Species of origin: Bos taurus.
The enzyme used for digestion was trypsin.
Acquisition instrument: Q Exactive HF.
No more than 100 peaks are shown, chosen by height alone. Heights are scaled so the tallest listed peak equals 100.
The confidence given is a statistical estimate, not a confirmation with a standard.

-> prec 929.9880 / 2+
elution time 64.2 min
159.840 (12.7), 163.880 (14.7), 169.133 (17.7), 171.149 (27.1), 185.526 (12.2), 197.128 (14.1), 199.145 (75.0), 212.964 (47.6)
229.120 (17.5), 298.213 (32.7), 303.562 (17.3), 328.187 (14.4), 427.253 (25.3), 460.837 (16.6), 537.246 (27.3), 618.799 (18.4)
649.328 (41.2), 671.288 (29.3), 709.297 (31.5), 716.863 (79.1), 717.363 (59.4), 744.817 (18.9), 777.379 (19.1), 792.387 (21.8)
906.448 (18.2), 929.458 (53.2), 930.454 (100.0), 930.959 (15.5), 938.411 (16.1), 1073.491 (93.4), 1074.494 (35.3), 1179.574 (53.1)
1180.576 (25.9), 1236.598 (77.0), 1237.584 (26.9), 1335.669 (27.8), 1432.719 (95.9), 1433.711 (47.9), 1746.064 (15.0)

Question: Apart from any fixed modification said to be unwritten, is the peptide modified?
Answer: Modifications to report: none.

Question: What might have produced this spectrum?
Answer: VVVEPVGPTGFQPETFR, 0.99

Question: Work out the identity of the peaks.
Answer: {"169.13": "PV-28 internal", "171.15": "a2", "197.13": "PV internal", "199.15": "b2", "229.12": "VE internal", "298.21": "b3", "328.19": "VVE internal", "427.25": "b4", "618.80": "y11^2", "649.33": "y5", "716.86": "y13^2", "717.36": "y13^2 iso1", "777.38": "y6", "906.45": "y7-18", "1179.57": "y10", "1180.58": "y10 iso1", "1236.60": "y11", "1335.67": "y12", "1432.72": "y13", "1433.71": "y13 iso1"}

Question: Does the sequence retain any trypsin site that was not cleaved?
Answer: Missed sites: 0.

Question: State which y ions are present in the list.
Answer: y5, y6, y10, y11, y12 and y13.